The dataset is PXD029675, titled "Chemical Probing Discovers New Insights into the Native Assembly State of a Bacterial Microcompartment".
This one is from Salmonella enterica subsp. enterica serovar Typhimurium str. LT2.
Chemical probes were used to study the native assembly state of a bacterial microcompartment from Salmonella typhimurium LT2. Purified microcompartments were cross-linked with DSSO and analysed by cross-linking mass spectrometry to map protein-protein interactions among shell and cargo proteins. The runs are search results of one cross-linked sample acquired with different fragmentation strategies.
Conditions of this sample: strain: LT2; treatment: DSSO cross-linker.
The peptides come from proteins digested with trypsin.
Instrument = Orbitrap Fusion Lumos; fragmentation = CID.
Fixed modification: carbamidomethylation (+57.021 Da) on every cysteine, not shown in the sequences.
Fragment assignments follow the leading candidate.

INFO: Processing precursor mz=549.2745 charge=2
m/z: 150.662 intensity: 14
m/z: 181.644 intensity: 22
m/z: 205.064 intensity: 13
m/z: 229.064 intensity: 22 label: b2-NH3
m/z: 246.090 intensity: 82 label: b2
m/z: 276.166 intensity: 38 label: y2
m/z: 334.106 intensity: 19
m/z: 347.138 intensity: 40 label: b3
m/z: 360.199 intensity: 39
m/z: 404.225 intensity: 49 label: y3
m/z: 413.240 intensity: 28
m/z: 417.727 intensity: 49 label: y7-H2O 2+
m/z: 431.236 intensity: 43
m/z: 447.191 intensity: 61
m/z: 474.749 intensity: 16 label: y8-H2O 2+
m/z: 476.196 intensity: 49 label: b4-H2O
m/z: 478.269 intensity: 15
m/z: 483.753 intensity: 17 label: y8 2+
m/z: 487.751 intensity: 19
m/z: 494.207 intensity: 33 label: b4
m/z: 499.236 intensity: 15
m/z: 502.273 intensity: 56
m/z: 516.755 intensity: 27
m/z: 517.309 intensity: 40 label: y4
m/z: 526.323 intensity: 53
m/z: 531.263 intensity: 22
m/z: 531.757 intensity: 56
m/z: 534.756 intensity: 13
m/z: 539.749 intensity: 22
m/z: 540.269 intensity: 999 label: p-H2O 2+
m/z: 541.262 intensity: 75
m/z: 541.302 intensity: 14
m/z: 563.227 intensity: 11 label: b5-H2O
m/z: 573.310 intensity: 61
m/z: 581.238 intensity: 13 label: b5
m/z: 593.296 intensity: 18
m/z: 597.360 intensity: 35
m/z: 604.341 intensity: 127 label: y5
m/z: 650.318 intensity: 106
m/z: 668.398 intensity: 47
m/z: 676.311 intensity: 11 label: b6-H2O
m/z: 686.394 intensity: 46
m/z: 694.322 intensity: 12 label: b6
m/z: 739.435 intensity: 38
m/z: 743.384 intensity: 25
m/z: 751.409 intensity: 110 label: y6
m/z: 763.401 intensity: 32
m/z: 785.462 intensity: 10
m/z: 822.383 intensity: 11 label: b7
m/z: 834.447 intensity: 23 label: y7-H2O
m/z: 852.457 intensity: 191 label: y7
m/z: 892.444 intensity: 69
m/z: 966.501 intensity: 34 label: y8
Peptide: MNTFSLQTR, very strong, 99%
Chemical formula: C46H76N14O15S; Theoretical neutral mass: 1096.5335 Da; Cleavages seen: 7 of 8; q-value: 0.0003; Stretches of unproven order: T8-R9
Probably co-isolated: GM(+15.99)ELGDAM(+15.99)LK, 2+, precursor 548.75. Ions: 205.06 b2 | 334.11 b3 | 447.19 b4 | 478.27 y4 | 593.30 y5 | 650.32 y6 | 763.40 y7 | 892.44 y8